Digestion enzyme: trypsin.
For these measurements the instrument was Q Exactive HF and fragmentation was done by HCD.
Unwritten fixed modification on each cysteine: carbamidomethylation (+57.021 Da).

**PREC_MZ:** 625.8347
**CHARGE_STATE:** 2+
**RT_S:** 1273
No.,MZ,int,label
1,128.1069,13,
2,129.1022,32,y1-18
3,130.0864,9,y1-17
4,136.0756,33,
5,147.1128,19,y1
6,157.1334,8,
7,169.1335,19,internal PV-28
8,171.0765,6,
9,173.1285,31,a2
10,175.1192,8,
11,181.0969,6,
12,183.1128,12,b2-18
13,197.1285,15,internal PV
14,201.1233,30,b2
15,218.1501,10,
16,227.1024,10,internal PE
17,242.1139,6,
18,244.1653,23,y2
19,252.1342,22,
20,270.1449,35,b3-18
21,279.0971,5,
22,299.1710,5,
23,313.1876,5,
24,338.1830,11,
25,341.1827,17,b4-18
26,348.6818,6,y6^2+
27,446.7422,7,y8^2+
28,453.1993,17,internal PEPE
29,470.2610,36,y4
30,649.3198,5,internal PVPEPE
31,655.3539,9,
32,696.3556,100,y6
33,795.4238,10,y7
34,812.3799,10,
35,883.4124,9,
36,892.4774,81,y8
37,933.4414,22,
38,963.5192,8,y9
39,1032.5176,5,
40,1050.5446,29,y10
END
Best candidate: VTSAPVPEPEPK [99%]
PTMs: none
Matched intensity: 74%
Backbone bonds with an ion: 8 of 11
Specificity: one end was not made by the enzyme